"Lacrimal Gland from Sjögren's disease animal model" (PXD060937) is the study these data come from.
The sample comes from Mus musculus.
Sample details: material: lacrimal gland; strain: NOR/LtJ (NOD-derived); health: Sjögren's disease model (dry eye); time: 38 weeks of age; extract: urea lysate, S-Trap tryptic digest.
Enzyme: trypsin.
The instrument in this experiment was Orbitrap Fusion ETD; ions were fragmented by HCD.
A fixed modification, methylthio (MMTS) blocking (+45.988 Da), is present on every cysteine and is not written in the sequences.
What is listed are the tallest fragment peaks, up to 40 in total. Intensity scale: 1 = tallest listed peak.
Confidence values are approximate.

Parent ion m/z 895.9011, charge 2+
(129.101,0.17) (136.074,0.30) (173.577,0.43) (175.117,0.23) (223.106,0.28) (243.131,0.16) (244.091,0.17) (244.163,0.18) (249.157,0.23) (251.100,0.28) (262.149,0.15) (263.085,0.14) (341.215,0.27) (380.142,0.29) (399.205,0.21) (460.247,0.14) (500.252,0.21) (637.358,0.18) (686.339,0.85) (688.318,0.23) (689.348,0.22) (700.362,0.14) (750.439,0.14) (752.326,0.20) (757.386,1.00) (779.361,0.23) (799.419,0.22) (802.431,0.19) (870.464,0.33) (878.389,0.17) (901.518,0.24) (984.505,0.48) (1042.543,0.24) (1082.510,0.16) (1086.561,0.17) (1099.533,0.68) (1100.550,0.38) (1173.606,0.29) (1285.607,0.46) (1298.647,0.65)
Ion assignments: y_1 at 175.117; y_2 at 262.149; b_2 at 263.085; y_3 at 399.205; y_4 at 500.252; y_6 at 700.362; y_7 at 757.386; y_8 at 870.464; y_9 at 984.505; y_10-NH3 at 1082.510; y_10 at 1099.533; y_11 at 1285.607
Top hit: ICDQWDNLGSLTHSR
Chance of being right: 99%
Other contenders: none close
Chemical formula: C74H115N23O25S2
Precursor mass error: +0.0 ppm
Intensity explained: 36%
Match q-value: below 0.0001
Protein match: Alpha-actinin-4 (Actn4, P57780)
Location: 499-513